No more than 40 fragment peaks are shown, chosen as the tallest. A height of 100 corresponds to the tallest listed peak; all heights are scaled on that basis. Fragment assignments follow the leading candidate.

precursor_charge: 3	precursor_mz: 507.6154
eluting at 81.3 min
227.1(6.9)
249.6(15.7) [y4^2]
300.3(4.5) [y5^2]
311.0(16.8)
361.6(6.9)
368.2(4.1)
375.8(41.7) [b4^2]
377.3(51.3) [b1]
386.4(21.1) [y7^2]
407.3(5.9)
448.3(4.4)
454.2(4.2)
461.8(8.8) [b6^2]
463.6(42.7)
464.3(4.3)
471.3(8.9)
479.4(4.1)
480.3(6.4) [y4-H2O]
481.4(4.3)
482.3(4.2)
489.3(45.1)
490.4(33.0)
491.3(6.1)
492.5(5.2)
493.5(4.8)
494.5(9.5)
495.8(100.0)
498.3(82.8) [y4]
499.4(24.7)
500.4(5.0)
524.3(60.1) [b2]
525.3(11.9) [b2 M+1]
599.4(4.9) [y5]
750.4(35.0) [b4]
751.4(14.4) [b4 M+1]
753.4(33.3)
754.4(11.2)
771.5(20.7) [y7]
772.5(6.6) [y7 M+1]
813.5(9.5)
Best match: (tmt)-FFPEN(deam)GTPILR (confidence 0.95)
Error: +0.4 ppm; Cleavages seen: 5 of 10; Residues whose order the peaks leave open: P3-E4, N5-G6, P8-R11

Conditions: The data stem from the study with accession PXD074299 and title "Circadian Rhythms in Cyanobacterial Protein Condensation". Species of origin: Synechococcus elongatus PCC 7942 = FACHB-805. Experimental condition: strain: PCC 7942; time: dawn; extract: soluble supernatant fraction. Protein cleavage by trypsin. Run on Orbitrap Fusion Lumos, fragmented with CID. Expect fragment mass errors of up to 0.5 m/z.